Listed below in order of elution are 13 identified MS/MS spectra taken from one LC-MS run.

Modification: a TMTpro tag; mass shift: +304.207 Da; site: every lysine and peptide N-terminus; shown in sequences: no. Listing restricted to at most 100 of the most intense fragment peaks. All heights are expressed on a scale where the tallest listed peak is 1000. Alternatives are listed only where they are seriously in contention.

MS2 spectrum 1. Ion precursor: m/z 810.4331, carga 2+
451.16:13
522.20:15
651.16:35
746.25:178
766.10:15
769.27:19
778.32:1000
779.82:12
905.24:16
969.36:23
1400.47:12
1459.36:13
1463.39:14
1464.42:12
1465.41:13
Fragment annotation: {"451.16": "y1", "522.20": "y2", "651.16": "y3", "969.36": "b6"}
Assignment: M[Oxidation]M[Oxidation]AAIDEAK
ID confidence: 90%
Monoisotopic mass: 1618.8556 Da | Precursor error: -2.4 ppm | Matched intensity: 6% | Backbone bonds with an ion: 3 of 8 | Order not fixed by the main ion series: M1-D6

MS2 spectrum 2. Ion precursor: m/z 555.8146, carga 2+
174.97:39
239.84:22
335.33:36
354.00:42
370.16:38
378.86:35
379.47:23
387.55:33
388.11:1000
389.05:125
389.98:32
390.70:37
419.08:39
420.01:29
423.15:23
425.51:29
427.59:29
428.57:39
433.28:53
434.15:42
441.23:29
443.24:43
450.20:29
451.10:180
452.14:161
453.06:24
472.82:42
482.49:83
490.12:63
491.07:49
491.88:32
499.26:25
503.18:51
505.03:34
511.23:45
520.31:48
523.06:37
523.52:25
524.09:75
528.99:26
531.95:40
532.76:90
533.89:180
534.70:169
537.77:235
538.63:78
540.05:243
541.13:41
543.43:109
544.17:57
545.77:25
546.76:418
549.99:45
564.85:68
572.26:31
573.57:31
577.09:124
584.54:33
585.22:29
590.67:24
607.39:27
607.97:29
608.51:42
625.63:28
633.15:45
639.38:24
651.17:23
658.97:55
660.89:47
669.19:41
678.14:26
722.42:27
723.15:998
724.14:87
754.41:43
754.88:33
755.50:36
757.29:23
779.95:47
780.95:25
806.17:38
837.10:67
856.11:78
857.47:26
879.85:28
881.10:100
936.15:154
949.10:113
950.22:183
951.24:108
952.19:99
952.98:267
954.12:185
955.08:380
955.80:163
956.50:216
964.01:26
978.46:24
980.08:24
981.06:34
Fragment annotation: {"174.97": "y1", "577.09": "y5", "419.08": "b1", "533.89": "b2", "633.15": "b3", "936.15": "b6", "546.76": "precursor-H2O++"}
Assignment: NDVFVGR
ID confidence: 90%
Monoisotopic mass: 1109.6154 Da | Precursor error: -0.7 ppm | Matched intensity: 11% | Backbone bonds with an ion: 4 of 6 | Order not fixed by the main ion series: F4-G6

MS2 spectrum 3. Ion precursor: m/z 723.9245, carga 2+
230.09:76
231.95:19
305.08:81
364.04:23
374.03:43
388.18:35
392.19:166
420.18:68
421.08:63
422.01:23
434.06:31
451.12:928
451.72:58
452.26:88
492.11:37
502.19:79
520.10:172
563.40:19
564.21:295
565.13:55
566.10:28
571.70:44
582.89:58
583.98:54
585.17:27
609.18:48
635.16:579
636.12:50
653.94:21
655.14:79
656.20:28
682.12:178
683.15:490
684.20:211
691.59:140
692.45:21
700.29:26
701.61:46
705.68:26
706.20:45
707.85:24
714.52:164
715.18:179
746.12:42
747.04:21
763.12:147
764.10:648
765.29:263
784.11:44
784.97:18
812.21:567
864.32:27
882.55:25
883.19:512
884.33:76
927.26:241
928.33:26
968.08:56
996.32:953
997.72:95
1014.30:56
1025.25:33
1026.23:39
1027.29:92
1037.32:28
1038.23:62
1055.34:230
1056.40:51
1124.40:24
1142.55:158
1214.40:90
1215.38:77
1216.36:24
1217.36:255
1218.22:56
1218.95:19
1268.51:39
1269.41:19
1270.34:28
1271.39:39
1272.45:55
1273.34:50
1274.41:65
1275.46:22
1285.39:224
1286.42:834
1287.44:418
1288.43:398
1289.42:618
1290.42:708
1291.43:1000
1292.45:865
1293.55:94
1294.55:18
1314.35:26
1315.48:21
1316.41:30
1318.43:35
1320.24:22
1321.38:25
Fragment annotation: {"451.12": "y1", "564.21": "y2", "635.16": "y3", "764.10": "y4", "927.26": "y5", "1055.34": "y6", "392.19": "b1", "520.10": "b2", "683.15": "b3", "812.21": "b4", "883.19": "b5", "996.32": "b6", "434.06": "y1-NH3", "1037.32": "y6-H2O", "502.19": "b2-H2O", "364.04": "a1", "492.11": "a2", "655.14": "a3", "714.52": "precursor-H2O++", "565.13": "y2 isotope", "636.12": "y3 isotope", "684.20": "b3 isotope", "765.29": "y4 isotope", "884.33": "b5 isotope", "928.33": "y5 isotope", "1056.40": "y6 isotope"}
Assignment: SQYEAIK
ID confidence: 99%
Monoisotopic mass: 1445.8375 Da | Precursor error: -2.1 ppm | Matched intensity: 44% | Backbone bonds with an ion: 6 of 6 | Order not fixed by the main ion series: none

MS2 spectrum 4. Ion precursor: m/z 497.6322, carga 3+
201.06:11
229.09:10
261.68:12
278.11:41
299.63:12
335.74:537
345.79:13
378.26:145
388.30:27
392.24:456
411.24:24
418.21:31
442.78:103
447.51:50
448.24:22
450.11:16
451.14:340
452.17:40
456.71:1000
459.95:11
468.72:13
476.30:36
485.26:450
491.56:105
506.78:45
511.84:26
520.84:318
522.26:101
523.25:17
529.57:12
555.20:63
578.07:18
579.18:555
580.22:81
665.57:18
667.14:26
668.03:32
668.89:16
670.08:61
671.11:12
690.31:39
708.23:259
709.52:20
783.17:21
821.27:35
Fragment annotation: {"451.14": "y1", "522.26": "y2", "579.18": "y3", "708.23": "y4", "821.27": "y5", "411.24": "y5++", "418.21": "b1", "555.20": "b2", "278.11": "b2++", "670.08": "b3", "335.74": "b3++", "783.17": "b4", "392.24": "b4++", "456.71": "b5++", "485.26": "b6++", "520.84": "b7++", "690.31": "y4-H2O", "476.30": "b6-H2O++", "511.84": "b7-H2O++", "491.56": "precursor-H2O+++", "452.17": "y1 isotope", "523.25": "y2 isotope", "580.22": "y3 isotope", "671.11": "b3 isotope"}
Assignment: LHDLEGAK
ID confidence: 99%
Monoisotopic mass: 1489.8750 Da | Precursor error: -0.1 ppm | Matched intensity: 88% | Backbone bonds with an ion: 7 of 7 | Order not fixed by the main ion series: none

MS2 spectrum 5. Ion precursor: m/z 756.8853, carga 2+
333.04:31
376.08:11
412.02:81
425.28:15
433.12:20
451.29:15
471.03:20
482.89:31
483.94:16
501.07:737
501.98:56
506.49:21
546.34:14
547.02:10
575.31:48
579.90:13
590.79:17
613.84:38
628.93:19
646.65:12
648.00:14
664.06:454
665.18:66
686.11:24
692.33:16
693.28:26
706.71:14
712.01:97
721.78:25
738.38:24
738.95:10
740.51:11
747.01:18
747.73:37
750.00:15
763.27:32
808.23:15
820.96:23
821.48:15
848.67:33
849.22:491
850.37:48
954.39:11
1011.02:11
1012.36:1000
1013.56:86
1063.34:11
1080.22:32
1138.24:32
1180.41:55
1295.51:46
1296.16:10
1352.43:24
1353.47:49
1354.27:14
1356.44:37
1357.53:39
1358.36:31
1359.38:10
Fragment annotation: {"333.04": "y3", "501.07": "y5", "664.06": "y6", "763.27": "y7", "1080.22": "y10", "849.22": "b5", "1012.36": "b6", "1180.41": "b8", "1295.51": "b9", "747.73": "precursor-H2O++", "501.98": "y5 isotope", "665.18": "y6 isotope", "850.37": "b5 isotope", "1013.56": "b6 isotope"}
Assignment: QM[Oxidation]GIVYPADQA
ID confidence: 99%
Monoisotopic mass: 1511.7615 Da | Precursor error: -3.6 ppm | Matched intensity: 75% | Backbone bonds with an ion: 6 of 10 | Order not fixed by the main ion series: M2-I4, P7-A8, Q10-A11

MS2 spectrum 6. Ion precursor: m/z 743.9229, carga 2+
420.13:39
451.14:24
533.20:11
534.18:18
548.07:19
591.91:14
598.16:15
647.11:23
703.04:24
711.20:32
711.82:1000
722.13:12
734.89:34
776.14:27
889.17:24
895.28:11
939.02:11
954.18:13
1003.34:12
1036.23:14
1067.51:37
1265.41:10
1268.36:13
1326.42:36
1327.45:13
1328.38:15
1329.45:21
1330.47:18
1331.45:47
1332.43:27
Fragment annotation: {"451.14": "y1", "598.16": "y2", "711.20": "y3", "1067.51": "y6", "420.13": "b1", "647.11": "b3", "776.14": "b4", "889.17": "b5", "734.89": "precursor-H2O++"}
Assignment: DLNEIM[Oxidation]K
ID confidence: 90%
Monoisotopic mass: 1485.8358 Da | Precursor error: -3.1 ppm | Matched intensity: 16% | Backbone bonds with an ion: 5 of 6 | Order not fixed by the main ion series: L2-N3

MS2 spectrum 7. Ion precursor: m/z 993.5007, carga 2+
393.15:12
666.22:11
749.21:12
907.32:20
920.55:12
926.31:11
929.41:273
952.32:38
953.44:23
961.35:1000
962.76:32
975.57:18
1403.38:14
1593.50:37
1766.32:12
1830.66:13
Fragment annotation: {"393.15": "y3", "749.21": "y6", "666.22": "b3", "907.32": "b5", "1593.50": "b11"}
Assignment: TIM[Oxidation]LQSNEIQDAM[Oxidation]R
ID confidence: 90%
Monoisotopic mass: 1984.9883 Da | Precursor error: -0.7 ppm | Matched intensity: 6% | Backbone bonds with an ion: 4 of 13 | Order not fixed by the main ion series: T1-M3, L4-Q5, S6-E8, I9-D11, A12-R14

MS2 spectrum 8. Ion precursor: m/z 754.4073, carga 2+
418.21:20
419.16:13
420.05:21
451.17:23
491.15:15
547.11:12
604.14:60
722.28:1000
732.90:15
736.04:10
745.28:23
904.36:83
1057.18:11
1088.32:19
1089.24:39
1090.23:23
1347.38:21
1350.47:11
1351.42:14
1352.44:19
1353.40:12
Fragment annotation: {"418.21": "b1", "547.11": "b2", "1089.24": "b7", "745.28": "precursor-H2O++"}
Assignment: IESVLNEPM[Oxidation]R
ID confidence: 90%
Monoisotopic mass: 1506.8037 Da | Precursor error: -2.4 ppm | Matched intensity: 6% | Backbone bonds with an ion: 3 of 9 | Order not fixed by the main ion series: S3-E7, P8-R10

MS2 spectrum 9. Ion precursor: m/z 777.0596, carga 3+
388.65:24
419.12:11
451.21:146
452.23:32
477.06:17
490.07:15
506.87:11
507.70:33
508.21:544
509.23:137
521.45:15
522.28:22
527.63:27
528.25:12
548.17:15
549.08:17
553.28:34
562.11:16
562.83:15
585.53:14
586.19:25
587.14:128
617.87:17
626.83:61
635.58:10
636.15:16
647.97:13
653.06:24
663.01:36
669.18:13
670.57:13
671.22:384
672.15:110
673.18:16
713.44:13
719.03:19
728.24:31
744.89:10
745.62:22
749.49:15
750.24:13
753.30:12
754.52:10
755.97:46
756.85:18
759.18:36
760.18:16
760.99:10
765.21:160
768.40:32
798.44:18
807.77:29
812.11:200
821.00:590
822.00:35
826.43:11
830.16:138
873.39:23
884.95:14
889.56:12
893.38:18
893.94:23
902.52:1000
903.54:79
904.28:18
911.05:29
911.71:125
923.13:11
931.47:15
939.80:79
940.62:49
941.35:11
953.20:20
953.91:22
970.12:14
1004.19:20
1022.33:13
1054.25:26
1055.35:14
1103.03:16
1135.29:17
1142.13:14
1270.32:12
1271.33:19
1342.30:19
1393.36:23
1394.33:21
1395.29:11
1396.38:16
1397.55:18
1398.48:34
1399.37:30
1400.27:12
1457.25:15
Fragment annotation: {"451.21": "y1", "508.21": "y2", "671.22": "y3", "873.39": "y5", "953.20": "b6", "1054.25": "b7", "830.16": "b13++", "911.71": "b14++", "939.80": "b15++", "587.14": "b3-NH3", "626.83": "b9-H2O++", "821.00": "b13-H2O++", "902.52": "b14-H2O++", "452.23": "y1 isotope", "509.23": "y2 isotope", "672.15": "y3 isotope", "1055.35": "b7 isotope"}
Assignment: ADIDYATSEADTTYGK
ID confidence: 99%
Monoisotopic mass: 2328.1618 Da | Precursor error: -2.1 ppm | Matched intensity: 66% | Backbone bonds with an ion: 6 of 15 | Order not fixed by the main ion series: A1-A6, S8-D11

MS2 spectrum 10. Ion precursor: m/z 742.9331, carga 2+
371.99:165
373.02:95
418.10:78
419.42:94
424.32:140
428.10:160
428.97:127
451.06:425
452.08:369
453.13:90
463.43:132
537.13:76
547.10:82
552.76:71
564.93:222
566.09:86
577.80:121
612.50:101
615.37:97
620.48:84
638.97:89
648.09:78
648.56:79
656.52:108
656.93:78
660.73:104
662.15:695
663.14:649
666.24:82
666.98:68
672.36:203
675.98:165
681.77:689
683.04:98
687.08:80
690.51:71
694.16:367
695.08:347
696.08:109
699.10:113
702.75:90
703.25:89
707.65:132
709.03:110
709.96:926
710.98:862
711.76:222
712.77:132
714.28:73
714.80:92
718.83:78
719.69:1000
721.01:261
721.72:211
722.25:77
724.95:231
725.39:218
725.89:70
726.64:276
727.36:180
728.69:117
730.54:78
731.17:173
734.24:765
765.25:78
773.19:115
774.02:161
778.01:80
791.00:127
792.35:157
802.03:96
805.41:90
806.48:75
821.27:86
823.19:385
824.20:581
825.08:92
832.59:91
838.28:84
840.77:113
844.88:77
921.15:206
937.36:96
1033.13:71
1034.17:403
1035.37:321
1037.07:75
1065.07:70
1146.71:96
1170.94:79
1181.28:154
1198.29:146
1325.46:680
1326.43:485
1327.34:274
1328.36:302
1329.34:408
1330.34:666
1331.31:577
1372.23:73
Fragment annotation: {"451.06": "y1", "662.15": "y3", "694.16": "b3", "823.19": "b4", "773.19": "y4-H2O", "537.13": "a2", "666.24": "a3", "547.10": "b2-H2O or y2-H2O"}
Assignment: FLEEPNK
ID confidence: 90%
Monoisotopic mass: 1483.8532 Da | Precursor error: -1.0 ppm | Matched intensity: 10% | Backbone bonds with an ion: 3 of 6 | Order not fixed by the main ion series: F1-E3, P5-N6

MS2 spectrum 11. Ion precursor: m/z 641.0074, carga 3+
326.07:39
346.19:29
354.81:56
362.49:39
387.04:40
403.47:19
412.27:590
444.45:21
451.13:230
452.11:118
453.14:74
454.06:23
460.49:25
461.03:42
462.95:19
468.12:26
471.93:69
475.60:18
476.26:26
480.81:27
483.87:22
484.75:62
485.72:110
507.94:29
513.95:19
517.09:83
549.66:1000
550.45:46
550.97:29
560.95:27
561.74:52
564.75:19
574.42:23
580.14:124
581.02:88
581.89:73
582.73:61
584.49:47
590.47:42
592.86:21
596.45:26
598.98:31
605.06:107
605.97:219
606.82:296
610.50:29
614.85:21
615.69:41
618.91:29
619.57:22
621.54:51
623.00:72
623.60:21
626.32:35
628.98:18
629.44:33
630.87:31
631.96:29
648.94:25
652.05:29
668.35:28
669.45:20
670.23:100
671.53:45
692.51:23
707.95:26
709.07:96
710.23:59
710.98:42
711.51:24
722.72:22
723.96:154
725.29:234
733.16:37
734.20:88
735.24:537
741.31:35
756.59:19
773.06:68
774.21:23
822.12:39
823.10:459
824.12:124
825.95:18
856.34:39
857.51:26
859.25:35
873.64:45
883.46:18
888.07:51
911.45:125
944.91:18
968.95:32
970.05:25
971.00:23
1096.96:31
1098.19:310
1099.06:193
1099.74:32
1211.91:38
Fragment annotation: {"888.07": "y8", "1098.19": "y10", "549.66": "y10++", "560.95": "b4", "723.96": "b5", "823.10": "b6", "412.27": "b6++", "517.09": "b8++", "725.29": "b12++", "824.12": "b6 isotope", "1099.06": "y10 isotope"}
Assignment: AGGAYVPIDPGFPAER
ID confidence: 90%
Monoisotopic mass: 1920.0066 Da | Precursor error: -3.2 ppm | Matched intensity: 40% | Backbone bonds with an ion: 5 of 15 | Order not fixed by the main ion series: A1-A4, P7-I8, D9-F12, P13-R16

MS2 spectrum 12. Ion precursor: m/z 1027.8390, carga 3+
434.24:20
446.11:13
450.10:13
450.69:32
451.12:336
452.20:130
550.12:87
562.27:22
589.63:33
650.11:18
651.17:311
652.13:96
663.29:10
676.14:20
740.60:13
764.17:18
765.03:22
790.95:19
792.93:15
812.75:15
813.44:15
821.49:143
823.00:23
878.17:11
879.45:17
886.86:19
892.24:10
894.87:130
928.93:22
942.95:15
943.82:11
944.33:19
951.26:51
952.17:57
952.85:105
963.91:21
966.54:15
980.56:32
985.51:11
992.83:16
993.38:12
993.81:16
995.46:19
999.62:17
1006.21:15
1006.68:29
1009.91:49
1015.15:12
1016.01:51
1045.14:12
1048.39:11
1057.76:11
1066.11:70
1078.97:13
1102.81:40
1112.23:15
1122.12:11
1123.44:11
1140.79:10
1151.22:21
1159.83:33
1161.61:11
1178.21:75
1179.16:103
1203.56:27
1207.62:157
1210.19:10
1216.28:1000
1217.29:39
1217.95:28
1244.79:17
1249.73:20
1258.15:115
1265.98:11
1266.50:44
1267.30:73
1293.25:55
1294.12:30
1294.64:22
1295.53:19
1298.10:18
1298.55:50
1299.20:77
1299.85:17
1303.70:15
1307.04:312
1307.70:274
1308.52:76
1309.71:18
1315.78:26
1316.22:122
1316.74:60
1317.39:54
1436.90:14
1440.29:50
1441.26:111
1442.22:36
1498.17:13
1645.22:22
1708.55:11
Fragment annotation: {"451.12": "y1", "550.12": "y2", "651.17": "y3", "821.49": "y12++", "894.87": "y13++", "952.85": "y14++", "1203.56": "y18++", "951.26": "b5", "1216.28": "b18++", "1266.50": "b19++", "1316.22": "b20++", "1307.04": "b20-H2O++", "452.20": "y1 isotope", "652.13": "y3 isotope"}
Assignment: EQNFQNLDFGM[Oxidation]NNSEDNITVK
ID confidence: 99%
Monoisotopic mass: 3080.5006 Da | Precursor error: -1.8 ppm | Matched intensity: 51% | Backbone bonds with an ion: 8 of 20 | Source protein: Gp27.9 (27.9, B6V2I8) | Order not fixed by the main ion series: E1-N3, F4-Q5, N6-L7, G10-I18

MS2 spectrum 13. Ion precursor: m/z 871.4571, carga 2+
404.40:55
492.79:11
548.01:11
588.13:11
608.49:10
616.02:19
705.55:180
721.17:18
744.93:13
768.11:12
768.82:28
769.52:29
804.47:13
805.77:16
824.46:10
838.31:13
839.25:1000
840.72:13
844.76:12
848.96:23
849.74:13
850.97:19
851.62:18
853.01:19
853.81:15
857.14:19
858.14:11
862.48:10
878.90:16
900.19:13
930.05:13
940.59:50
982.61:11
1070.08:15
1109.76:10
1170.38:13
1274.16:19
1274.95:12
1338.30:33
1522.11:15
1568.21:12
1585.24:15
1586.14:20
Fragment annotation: {"1338.30": "y12"}
Assignment: VGFLM[Oxidation]EEAGELAR
ID confidence: 90%
Monoisotopic mass: 1740.9041 Da | Precursor error: -2.6 ppm | Matched intensity: 2% | Backbone bonds with an ion: 1 of 12 | Order not fixed by the main ion series: G2-R13

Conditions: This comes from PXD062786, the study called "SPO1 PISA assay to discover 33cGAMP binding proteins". Species sampled: Bacillus phage SPO1. Infected lysate plus ligand (200 µM) heated 48–58 °C; soluble fraction reduced, alkylated, precipitated, trypsin/LysC digested, TMTpro 16-plex labelled, pooled, high-pH fractionated (6); Orbitrap Eclipse with FAIMS, 180-min nanoLC, SPS-MS3 quantification. The sample: material: phage-infected cell lysate; extract: soluble protein after heat treatment (PISA); multiplexed conditions: buffer control, 3′3′-cGAMP 200 µM, 3′3′-cGG 200 µM; heat gradient 48–58 °C. Digested with trypsin. Instrument: Orbitrap Eclipse (fragmentation by CID). The fragment scans are low resolution (about ±0.5 m/z).